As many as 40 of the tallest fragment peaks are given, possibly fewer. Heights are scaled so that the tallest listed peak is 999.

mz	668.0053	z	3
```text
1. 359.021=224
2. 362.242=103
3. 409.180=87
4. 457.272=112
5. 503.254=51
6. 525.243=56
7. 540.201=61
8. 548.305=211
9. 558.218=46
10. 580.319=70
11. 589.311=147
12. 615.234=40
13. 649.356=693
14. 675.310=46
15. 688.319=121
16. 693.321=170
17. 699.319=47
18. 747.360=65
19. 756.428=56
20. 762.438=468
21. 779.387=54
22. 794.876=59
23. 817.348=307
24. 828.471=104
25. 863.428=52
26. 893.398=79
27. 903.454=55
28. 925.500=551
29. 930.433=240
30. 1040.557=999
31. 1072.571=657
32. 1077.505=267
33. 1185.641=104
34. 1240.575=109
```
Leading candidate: MKEGQNEIFYITGESKK
Probability correct: 0.99
Molecular formula: C88H140N22O29S | Precursor mass error: +3.2 ppm | Matched intensity: 62% | Bonds covered: 8 of 16 | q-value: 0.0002 | Order taken from the database: M1-N6, G13-E14, S15-K17
Annotation:
362.242,y3
409.180,b7(2+)
548.305,y5
649.356,y6
688.319,b6
747.360,b13-H2O(2+)
762.438,y7
817.348,b7
863.428,y15-NH3(2+)
925.500,y8
930.433,b8
1072.571,y9
1077.505,b9
1185.641,y10
1240.575,b10

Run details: Sample organism: Arabidopsis thaliana. Sample conditions: material: rosette leaf, StrepTactin affinity eluate. Protease: trypsin. Acquisition was done on Q Exactive.